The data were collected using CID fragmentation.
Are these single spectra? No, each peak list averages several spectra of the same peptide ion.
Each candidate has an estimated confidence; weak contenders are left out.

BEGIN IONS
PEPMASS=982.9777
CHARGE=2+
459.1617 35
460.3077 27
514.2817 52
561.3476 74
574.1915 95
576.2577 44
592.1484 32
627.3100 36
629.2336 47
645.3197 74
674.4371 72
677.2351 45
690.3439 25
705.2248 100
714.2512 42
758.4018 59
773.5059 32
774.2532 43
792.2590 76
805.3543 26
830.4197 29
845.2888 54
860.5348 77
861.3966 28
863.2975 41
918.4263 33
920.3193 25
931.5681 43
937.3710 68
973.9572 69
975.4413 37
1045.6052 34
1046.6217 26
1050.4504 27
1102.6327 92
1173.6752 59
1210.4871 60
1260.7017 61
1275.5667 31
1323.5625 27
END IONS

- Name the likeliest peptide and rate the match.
  DDIDDMSAGNASVLTTVLK [0.99]

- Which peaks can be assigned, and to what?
  459.1617 = b4, 460.3077 = y4, 561.3476 = y5, 574.1915 = b5, 674.4371 = y6, 677.2351 = a6, 705.2248 = b6, 773.5059 = y7, 774.2532 = b7-H2O, 792.2590 = b7, 845.2888 = b8-H2O, 860.5348 = y8, 863.2975 = b8, 920.3193 = b9, 931.5681 = y9, 973.9572 = prec-H2O++, 1045.6052 = y10, 1046.6217 = y10 M+1, 1102.6327 = y11, 1173.6752 = y12, 1260.7017 = y13